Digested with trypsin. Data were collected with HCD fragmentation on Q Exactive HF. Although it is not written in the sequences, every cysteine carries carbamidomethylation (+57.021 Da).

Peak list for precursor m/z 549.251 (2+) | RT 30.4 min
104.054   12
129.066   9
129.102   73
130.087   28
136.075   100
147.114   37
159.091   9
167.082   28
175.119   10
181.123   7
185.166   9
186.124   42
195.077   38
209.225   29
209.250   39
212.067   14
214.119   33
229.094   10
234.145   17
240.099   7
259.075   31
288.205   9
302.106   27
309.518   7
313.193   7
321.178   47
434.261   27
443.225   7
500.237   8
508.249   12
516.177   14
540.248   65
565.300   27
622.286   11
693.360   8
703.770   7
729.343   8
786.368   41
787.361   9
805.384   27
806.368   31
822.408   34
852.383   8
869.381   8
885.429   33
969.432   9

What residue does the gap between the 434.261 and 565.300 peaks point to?
The peaks are 131.039 apart, matching methionine (M) with residue mass 131.040.

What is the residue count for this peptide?
The peptide is 9 residues long.

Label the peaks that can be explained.
104.054 -> imm(M), 129.102 -> y1-18, 130.087 -> y1-17, 147.114 -> y1, 234.145 -> y2, 259.075 -> b2-17, 321.178 -> y3, 434.261 -> y4, 516.177 -> b4-17, 540.248 -> prec-18^2+, 565.300 -> y5, 693.360 -> y6, 805.384 -> y7-17, 822.408 -> y7, 969.432 -> y8

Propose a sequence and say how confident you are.
QM(+15.99)EQMLSSK
Confidence: secure, 99%
Also possible: -